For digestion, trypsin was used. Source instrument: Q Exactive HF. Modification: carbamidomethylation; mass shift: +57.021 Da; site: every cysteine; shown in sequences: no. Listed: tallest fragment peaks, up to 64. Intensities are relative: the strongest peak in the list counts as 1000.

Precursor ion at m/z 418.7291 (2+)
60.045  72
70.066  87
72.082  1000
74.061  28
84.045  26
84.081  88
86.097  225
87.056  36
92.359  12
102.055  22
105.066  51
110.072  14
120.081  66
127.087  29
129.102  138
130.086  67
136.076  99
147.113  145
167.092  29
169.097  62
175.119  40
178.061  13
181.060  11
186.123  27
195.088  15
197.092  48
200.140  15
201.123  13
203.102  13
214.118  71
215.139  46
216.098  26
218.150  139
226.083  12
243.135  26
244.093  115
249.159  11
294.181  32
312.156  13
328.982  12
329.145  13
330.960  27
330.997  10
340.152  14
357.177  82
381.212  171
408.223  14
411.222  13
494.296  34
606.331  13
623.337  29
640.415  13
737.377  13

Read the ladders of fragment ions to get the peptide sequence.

Taking the precursor at m/z 418.7291 with its charge of 2+, we get a neutral mass of 835.444 Da.

We read the y series from the C-terminus, starting from water plus a proton (19.018):
y1 147.113: +128.095 = K
y2 218.150: +71.037 = A
y3 381.212: +163.062 = Y
y4 494.296: +113.084 = L/I
y5 623.337: +129.041 = E
y6 737.377: +114.040 = N
Remaining mass between the last y ion and MH+: 99.07 = V

Peptide matched to the spectrum: VNEIYAK, computed mass 835.444 Da. Telling L from I takes more than these masses.

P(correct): 99%
What each peak is: 147.113 = y1, 218.150 = y2, 381.212 = y3, 494.296 = y4, 623.337 = y5, 737.377 = y6, 214.118 = b2, 129.102 = y1-H2O, 130.086 = y1-NH3, 200.140 = y2-H2O, 201.123 = y2-NH3, 197.092 = b2-NH3, 186.123 = a2, 215.139 = internal-EI-CO, 216.098 = internal-NE-CO, 226.083 = internal-NE-H2O, 243.135 = internal-EI, 244.093 = internal-NE, 357.177 = internal-NEI, 72.082 = imm. V, 84.045 = imm. E-H2O, 84.081 = imm. K-NH3, 86.097 = imm. L/I, 87.056 = imm. N, 102.055 = imm. E, 136.076 = imm. Y